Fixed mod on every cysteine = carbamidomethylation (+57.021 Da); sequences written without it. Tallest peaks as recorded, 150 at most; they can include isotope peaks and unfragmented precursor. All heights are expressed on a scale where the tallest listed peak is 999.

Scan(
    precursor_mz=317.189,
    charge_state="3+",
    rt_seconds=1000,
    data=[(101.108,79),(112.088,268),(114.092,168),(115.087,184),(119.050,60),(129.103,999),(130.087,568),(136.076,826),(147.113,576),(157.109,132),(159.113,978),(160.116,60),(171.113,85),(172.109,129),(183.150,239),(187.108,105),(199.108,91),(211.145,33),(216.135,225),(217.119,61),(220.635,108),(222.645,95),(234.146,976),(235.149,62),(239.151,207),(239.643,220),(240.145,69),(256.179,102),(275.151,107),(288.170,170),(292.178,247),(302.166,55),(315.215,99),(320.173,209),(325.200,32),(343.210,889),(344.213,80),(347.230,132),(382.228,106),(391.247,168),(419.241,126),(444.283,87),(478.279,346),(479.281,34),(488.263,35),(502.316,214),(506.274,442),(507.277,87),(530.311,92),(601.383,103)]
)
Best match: SVRYPISK
Probability correct: 99%
Could also be: none
Chemical formula: C43H72N12O12 | Theoretical neutral mass: 948.5393 Da | Share of listed intensity explained: 82% | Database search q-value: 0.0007 | Species: Homo sapiens | Neutral mass: 948.545 Da
Marked peaks: 101.108 imm(K), 112.088 imm(R-NH3), 129.103 y1-H2O, 130.087 y1-NH3, 136.076 imm(Y), 147.113 y1, 159.113 a2, 160.116 a2 iso1, 172.109 b3++, 183.150 int. PI-CO, 187.108 b2, 211.145 int. PI, 216.135 y2-H2O, 217.119 y2-NH3, 222.645 y4++, 234.146 y2, 235.149 y2 iso1, 256.179 int. VR, 292.178 int. RY-CO, 302.166 b5++, 315.215 a3, 320.173 int. RY, 325.200 b3-H2O, 343.210 b3, 344.213 b3 iso1, 347.230 y3, 382.228 y6++, 419.241 int. VRY, 444.283 y4, 478.279 a4, 479.281 a4 iso1, 488.263 b4-H2O, 506.274 b4, 507.277 b4 iso1, 530.311 int. RYPI

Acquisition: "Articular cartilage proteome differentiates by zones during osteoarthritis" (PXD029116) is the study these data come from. Derived from Homo sapiens. Recorded for this sample: material: articular cartilage; extract: superficial zone. The digestion used trypsin. Mass spectrometer used: Q Exactive.